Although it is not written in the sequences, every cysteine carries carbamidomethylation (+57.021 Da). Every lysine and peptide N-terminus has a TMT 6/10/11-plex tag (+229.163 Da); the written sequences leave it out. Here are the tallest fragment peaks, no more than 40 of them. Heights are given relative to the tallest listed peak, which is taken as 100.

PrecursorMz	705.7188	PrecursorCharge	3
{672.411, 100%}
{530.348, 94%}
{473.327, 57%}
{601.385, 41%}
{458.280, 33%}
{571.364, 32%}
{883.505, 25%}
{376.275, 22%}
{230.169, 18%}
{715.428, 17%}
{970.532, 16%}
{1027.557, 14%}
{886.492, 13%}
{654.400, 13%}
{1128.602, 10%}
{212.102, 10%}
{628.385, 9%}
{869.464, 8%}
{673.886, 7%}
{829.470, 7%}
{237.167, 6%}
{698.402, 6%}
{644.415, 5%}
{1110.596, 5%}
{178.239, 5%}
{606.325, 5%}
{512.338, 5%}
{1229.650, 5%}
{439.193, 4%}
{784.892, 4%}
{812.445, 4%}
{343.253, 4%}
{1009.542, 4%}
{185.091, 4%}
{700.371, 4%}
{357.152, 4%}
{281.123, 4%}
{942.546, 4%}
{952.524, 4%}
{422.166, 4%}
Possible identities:
* LDITPNSGTTGNNAGPK: 99%
Chemical formula: C84[13C]8H153N23[15N]2O31 | Calculated monoisotopic mass: 2114.1373 Da | Explained intensity: 92% | Bond coverage: 15 of 16 | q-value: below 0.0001 | Protein's organism: Felis catus | Precursor neutral mass: 2114.135 Da | Order taken from the database: P5-N6
Labelled peaks: int PN at 212.102; tag ion at 230.169; y2^2 at 237.167; b1 at 343.253; int GNNA at 357.152; y1 at 376.275; b2 at 458.280; y2 at 473.327; y3-H2O at 512.338; y3 at 530.348; b3 at 571.364; y4 at 601.385; a4 at 644.415; b4-H2O at 654.400; b4 at 672.411; y5-NH3 at 698.402; y5 at 715.428; y6-NH3 at 812.445; y6 at 829.470; y7-NH3 at 869.464; b6 at 883.505; y7 at 886.492; a7 at 942.546; b7-H2O at 952.524; b7 at 970.532; b8-H2O at 1009.542; b8 at 1027.557; b9-H2O at 1110.596; b9 at 1128.602; b10 at 1229.650

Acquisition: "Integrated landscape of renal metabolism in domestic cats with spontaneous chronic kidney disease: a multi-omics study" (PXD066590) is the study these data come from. Organism(s): Felis catus. Conditions of this sample: material: kidney cortex. The enzyme used for digestion was trypsin. Data were collected on Orbitrap Fusion Lumos.